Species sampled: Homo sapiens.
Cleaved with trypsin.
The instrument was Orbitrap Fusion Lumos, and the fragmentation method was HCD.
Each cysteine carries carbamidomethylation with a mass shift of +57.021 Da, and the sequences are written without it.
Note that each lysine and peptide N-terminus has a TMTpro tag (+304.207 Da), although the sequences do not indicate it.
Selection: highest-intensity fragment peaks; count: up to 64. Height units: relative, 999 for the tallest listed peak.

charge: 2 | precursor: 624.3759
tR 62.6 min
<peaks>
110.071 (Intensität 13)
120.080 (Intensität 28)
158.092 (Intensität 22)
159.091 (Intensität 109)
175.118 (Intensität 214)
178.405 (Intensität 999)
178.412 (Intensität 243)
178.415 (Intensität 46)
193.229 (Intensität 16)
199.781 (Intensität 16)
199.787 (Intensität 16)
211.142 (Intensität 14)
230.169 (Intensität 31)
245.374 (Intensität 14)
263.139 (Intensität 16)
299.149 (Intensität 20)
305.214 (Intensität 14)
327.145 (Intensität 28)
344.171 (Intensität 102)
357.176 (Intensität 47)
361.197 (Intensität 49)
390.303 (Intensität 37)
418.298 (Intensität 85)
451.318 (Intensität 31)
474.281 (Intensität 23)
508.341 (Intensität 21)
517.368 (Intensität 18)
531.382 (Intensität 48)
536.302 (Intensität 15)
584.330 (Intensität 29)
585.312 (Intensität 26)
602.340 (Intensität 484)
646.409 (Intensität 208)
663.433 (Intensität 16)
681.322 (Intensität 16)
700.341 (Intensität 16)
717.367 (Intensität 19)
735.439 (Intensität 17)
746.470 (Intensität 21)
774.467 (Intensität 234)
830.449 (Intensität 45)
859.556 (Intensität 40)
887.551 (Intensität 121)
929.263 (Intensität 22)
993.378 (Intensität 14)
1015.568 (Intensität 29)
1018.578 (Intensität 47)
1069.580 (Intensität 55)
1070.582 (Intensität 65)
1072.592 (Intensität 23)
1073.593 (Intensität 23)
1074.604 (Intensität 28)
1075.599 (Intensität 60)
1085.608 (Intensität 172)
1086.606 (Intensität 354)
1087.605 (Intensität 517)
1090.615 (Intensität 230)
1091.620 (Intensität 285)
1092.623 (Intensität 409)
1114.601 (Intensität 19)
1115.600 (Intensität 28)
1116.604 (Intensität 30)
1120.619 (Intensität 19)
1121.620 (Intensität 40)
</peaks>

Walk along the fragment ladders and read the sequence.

Precursor record: m/z 624.3759 | charge 2+ | neutral mass 1246.737 Da.

The y series is read from the C-terminus and starts from water plus a proton (19.018):
y1 175.118: +156.100 = R
y2 361.197: +186.079 = W
y3 474.281: +113.084 = L/I
y4 602.340: +128.059 = Q
y5 717.367: +115.027 = D
y6 830.449: +113.082 = L/I
From the final y ion to the full peptide (MH+): 417.30 = L/I with the terminal +304.21

From a start of one proton (1.007), the b ions read from the N-terminal end:
b1 418.298: +417.291 = L/I with the terminal +304.21
b2 531.382: +113.084 = L/I
b3 646.409: +115.027 = D
b4 774.467: +128.058 = Q
b5 887.551: +113.084 = L/I
Gap from the last b ion to MH+ - H2O: 342.18 = a gap consistent with R + W

Sequence matched: LLDQIWR (theoretical mass 1246.736 Da). Caveat: nothing in these steps tells L from I.

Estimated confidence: 99%
What each peak is:
| m/z | ion |
|---|---|
| 602.340 | y4 |
| 774.467 | b4 |
| 175.118 | y1 |
| 646.409 | b3 |
| 887.551 | b5 |
| 159.091 | imm. W |
| 344.171 | y2-NH3 |
| 418.298 | b1 |
| 361.197 | y2 |
| 531.382 | b2 |
| 357.176 | internal LDQ |
| 830.449 | y6 |
| 859.556 | a5 |
| 390.303 | a1 |
| 584.330 | y4-H2O |
| 585.312 | y4-NH3 |
| 474.281 | y3 |
| 158.092 | y1-NH3 |
| 746.470 | a4 |
| 717.367 | y5 |
| 700.341 | y5-NH3 |
| 305.214 | cleaved tag |